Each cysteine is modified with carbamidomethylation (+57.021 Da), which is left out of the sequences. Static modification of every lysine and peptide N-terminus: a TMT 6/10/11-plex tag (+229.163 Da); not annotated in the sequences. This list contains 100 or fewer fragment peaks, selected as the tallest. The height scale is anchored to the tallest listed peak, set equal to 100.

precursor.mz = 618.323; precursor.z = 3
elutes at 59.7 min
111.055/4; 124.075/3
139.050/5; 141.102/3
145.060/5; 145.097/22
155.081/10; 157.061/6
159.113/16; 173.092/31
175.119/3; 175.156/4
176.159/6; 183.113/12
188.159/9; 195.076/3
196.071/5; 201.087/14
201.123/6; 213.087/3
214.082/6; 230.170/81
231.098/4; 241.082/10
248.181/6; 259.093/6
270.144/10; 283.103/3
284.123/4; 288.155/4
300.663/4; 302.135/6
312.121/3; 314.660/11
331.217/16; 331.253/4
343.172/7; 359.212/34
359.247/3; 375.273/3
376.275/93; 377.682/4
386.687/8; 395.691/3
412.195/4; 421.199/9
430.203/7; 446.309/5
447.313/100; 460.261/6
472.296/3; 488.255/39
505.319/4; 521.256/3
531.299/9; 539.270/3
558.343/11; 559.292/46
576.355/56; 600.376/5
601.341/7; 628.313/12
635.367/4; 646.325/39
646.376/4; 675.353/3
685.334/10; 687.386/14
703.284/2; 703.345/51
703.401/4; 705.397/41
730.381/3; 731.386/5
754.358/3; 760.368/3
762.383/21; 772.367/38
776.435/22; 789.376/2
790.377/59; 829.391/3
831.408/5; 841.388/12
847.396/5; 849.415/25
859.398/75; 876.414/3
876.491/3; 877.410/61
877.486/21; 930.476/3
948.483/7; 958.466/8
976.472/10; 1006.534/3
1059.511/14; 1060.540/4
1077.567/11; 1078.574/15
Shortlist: {"EEASGSSVTAEEAK": "99%"}
Mods: only the fixed ones | Formula: C71[13C]8H131N17[15N]2O31 | Monoisotopic mass: 1851.9467 Da | Share of listed intensity explained: 81% | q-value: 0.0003 | Protein match: X-ray repair cross-complementing protein 5 (XRCC5, P13010) | Position in protein: 689-702 | Taxon: Homo sapiens | Measured neutral mass: 1851.947 Da | Residues the ladder does not order: none
Fragment ions: y1 at 376.275, y2 at 447.313, y3 at 576.355, y4 at 705.397, y5 at 776.435, y6 at 877.486, b1 at 359.212, b2 at 488.255, b3 at 559.292, b4 at 646.325, b5 at 703.345, b6 at 790.377, b7 at 877.410, b8 at 976.472, y1-17 at 359.247, y3-18 at 558.343, y4-18 at 687.386, b4-18 at 628.313, b5-18 at 685.334, b6-18 at 772.367, b7-18 at 859.398, b8-18 at 958.466, b9-18 at 1059.511, a1 at 331.217, a2 at 460.261, a3 at 531.299, a5 at 675.353, a6 at 762.383, a7 at 849.415, a8 at 948.483, internal SG at 145.060, internal TA-28 at 145.097, internal TA-18 at 155.081, internal TA at 173.092, internal VT-18 at 183.113, internal EA at 201.087, internal VT at 201.123, internal EE-28 at 231.098, internal EE-18 at 241.082, internal EE at 259.093, internal SVT-18 at 270.144, internal TAE-18 at 284.123, internal SVT at 288.155, internal TAE at 302.135, cleaved tag at 230.170

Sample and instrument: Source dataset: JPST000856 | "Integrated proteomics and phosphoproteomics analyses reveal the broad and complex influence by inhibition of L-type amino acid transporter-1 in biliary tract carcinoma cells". This sample is of Homo sapiens origin. Experimental condition: strain: KKU-100; material: biliary tract cancer cells; extract: whole proteome. Enzyme: trypsin. Tandem mass spectra were obtained on Q Exactive.